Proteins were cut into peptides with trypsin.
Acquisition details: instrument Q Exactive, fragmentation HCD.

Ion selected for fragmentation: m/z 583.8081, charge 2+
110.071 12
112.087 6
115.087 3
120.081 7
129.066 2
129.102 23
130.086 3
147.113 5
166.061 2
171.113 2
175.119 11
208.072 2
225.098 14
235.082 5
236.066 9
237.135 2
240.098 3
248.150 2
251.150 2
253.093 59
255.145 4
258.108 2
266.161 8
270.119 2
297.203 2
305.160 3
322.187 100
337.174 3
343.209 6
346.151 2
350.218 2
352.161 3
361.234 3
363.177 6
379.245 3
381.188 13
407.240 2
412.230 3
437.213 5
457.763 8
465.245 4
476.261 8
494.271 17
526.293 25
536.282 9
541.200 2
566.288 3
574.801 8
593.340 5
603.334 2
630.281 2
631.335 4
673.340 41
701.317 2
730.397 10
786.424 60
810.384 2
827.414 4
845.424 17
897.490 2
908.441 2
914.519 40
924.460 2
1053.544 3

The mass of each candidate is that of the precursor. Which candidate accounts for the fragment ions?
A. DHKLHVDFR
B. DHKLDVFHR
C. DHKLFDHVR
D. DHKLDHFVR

A, sequence DHKLHVDFR.

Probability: 99%
Fragment assignments:
110.071: Imm-H
112.087: Imm-R-NH3
120.081: Imm-F
175.119: y1
225.098: a2
235.082: b2-H2O
237.135: HV internal
251.150: LH internal
253.093: b2
266.161: HK internal
305.160: y2-NH3
322.187: y2
337.174: y5²⁺
350.218: LHV internal
352.161: HVD internal
363.177: b3-H2O
379.245: HKL internal
381.188: b3
437.213: y3
457.763: y7²⁺
465.245: LHVD internal
476.261: b4-H2O
494.271: b4
526.293: y8²⁺
536.282: y4
574.801: p-H2O²⁺
603.334: a5
631.335: b5
673.340: y5
730.397: b6
786.424: y6
827.414: b7-H2O
845.424: b7
897.490: y7-NH3
914.519: y7